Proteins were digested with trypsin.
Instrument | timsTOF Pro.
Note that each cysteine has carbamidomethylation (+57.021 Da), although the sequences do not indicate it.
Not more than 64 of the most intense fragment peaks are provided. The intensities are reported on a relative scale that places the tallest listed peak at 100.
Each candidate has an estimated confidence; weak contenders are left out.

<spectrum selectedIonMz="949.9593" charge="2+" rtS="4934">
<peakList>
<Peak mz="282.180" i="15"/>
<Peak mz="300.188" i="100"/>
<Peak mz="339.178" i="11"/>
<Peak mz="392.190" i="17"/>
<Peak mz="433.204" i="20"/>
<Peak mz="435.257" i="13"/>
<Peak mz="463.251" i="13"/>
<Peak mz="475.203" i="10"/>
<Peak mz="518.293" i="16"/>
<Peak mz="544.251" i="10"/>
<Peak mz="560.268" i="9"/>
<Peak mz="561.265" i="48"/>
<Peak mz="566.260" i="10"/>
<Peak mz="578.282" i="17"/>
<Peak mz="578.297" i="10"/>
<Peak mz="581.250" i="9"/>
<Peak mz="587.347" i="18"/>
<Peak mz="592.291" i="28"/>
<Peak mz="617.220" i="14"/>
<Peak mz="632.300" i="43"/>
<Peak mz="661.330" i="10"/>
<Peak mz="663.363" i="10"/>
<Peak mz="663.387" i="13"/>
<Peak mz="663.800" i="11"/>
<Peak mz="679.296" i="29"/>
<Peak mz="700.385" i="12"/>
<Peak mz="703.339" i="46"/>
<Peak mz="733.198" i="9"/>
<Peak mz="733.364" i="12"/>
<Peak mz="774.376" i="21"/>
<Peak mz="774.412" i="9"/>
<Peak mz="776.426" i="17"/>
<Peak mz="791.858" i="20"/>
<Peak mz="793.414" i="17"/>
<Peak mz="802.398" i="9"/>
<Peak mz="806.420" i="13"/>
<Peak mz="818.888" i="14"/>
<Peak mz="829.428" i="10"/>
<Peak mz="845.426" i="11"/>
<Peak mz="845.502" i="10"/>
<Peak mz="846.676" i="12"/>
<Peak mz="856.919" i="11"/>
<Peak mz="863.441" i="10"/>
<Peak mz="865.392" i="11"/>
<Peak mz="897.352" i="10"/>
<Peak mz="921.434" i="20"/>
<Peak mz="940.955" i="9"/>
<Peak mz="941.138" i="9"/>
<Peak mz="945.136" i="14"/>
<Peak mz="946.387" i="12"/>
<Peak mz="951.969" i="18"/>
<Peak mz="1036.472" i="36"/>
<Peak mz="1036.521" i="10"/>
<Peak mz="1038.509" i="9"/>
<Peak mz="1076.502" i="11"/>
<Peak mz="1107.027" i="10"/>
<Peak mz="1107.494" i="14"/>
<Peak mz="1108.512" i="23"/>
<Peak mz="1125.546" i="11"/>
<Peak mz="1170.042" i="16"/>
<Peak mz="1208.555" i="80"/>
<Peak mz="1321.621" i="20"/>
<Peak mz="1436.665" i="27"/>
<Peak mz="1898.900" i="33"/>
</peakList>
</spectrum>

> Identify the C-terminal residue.
The residue is arginine (R).

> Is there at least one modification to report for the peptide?
No, none to report.

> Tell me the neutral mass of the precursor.
Subtract 1.00728 from the m/z and multiply the result by 2: 1897.904 Da.

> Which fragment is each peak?
y3 +EER at 433.204 | y4 +Q at 561.265 | y5 +A at 632.300 | y6 +A at 703.339 | y7 +A at 774.376 | y8 +F at 921.434 | y9 +D at 1036.472 | y10 +A at 1107.494 | y11 +T at 1208.555 | y12 +I at 1321.621 | y12++ at 661.330 | y13 +D at 1436.665 | y15++ +LY at 856.919 | b3 +SVL at 300.188 | b4 +Y at 463.251 | b5 +D at 578.282 | b8 +ITA at 863.441 | b10 +DF at 1125.546 | y14-NH3++ at 791.858 | b3-H2O at 282.180 | b5-H2O at 560.268 | b7-H2O at 774.412 | b8-H2O at 845.426 | a4 at 435.257 | prec-H2O++ at 940.955

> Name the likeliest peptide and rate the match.
SVLYDITADFAAAQEER [0.99]

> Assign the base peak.
m/z 300.188 is b3: the first 3 residues (SVL), charge 1+.